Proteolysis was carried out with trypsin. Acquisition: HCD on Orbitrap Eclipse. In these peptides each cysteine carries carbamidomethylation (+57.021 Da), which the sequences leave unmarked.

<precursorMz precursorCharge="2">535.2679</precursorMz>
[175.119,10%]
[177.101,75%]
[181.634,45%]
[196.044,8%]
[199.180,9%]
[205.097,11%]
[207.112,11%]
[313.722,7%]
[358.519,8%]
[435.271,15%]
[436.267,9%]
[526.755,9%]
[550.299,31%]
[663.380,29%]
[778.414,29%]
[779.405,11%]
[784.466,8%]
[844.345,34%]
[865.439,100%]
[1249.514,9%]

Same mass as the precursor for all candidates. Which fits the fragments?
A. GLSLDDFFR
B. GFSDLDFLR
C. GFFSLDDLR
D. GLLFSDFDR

Answer: B (GFSDLDFLR). How many b and y ions does each candidate match? 1 for A, 7 for B, 3 for C and 1 for D.

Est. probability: 99%
Annotation:
| m/z | ion |
|---|---|
| 175.119 | y_1 +R |
| 435.271 | y_3 +FL |
| 550.299 | y_4 +D |
| 663.380 | y_5 +L |
| 778.414 | y_6 +D |
| 865.439 | y_7 +S |
| 205.097 | b_2 +GF |
| 177.101 | a_2 |
| 526.755 | parent-NH3²⁺ |